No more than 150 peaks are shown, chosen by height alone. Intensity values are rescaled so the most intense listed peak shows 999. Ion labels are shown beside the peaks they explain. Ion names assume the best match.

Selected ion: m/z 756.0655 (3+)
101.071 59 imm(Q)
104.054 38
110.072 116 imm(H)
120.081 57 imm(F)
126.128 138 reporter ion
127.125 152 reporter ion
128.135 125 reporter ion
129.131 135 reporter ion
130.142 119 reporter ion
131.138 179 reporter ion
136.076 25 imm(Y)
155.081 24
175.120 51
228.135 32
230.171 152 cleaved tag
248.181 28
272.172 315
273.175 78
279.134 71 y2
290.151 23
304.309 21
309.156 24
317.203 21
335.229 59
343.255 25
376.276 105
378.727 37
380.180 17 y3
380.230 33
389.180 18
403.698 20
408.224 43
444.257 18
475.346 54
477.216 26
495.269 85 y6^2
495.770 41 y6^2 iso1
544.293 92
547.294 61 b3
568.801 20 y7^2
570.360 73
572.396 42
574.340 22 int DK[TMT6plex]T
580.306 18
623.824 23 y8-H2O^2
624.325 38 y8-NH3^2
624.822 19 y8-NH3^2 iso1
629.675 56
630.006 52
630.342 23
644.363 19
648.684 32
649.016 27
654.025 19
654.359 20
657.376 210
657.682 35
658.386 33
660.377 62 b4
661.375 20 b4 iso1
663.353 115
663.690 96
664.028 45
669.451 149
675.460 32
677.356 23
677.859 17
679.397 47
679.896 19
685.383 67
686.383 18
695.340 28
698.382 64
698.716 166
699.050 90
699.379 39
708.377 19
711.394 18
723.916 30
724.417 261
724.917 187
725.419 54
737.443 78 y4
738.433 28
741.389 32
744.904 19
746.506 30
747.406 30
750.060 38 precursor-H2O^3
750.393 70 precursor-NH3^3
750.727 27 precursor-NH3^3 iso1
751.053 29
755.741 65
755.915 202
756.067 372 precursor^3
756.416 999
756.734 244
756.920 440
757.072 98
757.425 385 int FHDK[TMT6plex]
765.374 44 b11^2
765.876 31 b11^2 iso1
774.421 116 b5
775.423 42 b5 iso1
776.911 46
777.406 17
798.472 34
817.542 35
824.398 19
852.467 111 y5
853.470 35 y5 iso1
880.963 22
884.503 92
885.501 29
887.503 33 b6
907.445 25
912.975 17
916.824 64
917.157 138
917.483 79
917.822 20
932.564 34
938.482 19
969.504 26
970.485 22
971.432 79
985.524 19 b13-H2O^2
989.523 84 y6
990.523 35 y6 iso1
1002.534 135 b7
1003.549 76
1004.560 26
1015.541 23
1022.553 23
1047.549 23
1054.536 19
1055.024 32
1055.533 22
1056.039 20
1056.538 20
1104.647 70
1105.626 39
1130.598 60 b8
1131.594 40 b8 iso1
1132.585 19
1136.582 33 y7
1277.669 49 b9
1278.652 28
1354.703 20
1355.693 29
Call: [TMT6plex]-TSELNLDQFHDK[TMT6plex]TPY
Probability correct: 99%
Share of listed intensity explained: 34%; Bonds covered: 11 of 14; Organism: Rattus norvegicus; Observed mass: 2265.175 Da; Specificity: one end was not made by the enzyme; Order not shown by the fragments: T1-E3, P14-Y15

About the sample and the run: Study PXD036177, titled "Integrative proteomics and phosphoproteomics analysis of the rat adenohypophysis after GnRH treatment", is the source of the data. Derived from Rattus norvegicus. Conditions of this sample: material: adenohypophysis; multiplexed conditions: negative control and GnRH (gonadorelin) treated. Proteins were proteolysed with trypsin. The instrument was Q Exactive HF, and the fragmentation method was HCD.